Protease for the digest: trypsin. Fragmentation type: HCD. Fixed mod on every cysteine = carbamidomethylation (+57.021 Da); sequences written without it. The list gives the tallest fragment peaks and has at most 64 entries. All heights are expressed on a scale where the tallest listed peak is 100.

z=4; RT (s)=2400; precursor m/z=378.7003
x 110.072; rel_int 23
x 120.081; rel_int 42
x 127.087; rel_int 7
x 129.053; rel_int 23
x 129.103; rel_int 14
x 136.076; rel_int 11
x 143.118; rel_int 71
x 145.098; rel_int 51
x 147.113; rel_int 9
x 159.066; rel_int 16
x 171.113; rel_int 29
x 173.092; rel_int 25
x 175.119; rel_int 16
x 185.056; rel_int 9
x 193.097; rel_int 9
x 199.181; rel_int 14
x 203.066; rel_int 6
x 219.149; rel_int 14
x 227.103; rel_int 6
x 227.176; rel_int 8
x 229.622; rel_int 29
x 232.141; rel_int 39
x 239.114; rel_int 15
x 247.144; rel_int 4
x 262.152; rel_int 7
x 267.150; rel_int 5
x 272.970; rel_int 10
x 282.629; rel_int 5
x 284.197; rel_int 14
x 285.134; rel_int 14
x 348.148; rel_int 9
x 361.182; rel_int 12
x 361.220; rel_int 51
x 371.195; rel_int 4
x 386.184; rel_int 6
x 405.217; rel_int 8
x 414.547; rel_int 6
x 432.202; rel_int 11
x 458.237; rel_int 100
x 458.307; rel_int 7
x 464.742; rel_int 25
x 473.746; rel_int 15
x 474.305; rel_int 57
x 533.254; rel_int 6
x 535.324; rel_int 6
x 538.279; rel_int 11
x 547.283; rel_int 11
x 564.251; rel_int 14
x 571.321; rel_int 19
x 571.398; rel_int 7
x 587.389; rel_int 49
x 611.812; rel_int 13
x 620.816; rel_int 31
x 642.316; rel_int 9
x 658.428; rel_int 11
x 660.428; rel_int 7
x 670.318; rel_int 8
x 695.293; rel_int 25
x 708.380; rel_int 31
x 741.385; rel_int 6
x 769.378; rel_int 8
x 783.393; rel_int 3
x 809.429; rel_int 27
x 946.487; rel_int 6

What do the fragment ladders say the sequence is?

Neutral precursor mass: 1510.772 Da, from m/z 378.7003 at charge 4+.

y ions in order from the C-terminus, measured from water plus a proton (19.018):
y1 175.119: +156.101 = R
y2 232.141: +57.022 = G
y3 361.182: +129.041 = E
y4 458.237: +97.055 = P
y5 571.321: +113.084 = L/I
y6 708.380: +137.059 = H
y7 809.429: +101.049 = T
y8 946.487: +137.058 = H
Delta (MH+ - last y): 565.29 = an open gap

Combined: [565.29]HTHLPEGR. These steps give only the mass of each gap. L = Leu or Ile.

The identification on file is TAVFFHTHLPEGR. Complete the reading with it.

565.29 Da is TAVFF, whose residues add up to 565.290.
The whole peptide comes to 1510.768 Da, against 1510.772 measured.

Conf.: high
Marked peaks: 110.072 = H immonium; 120.081 = F immonium; 143.118 = int(AV-CO); 145.098 = a2+; 171.113 = int(AV); 173.092 = b2+; 175.119 = y1+; 219.149 = int(VF-CO); 227.103 = int(PE); 229.622 = y4++; 232.141 = y2+; 239.114 = int(HT); 247.144 = int(VF); 285.134 = int(FH); 361.182 = y3+; 386.184 = int(FHT); 405.217 = y7++; 432.202 = int(FFH); 458.237 = y4+; 464.742 = y8-H2O++; 473.746 = y8++; 533.254 = int(FFHT); 538.279 = y9-H2O++; 547.283 = y9++; 571.321 = y5+; 611.812 = y10-H2O++; 620.816 = y10++; 708.380 = y6+; 809.429 = y7+; 946.487 = y8+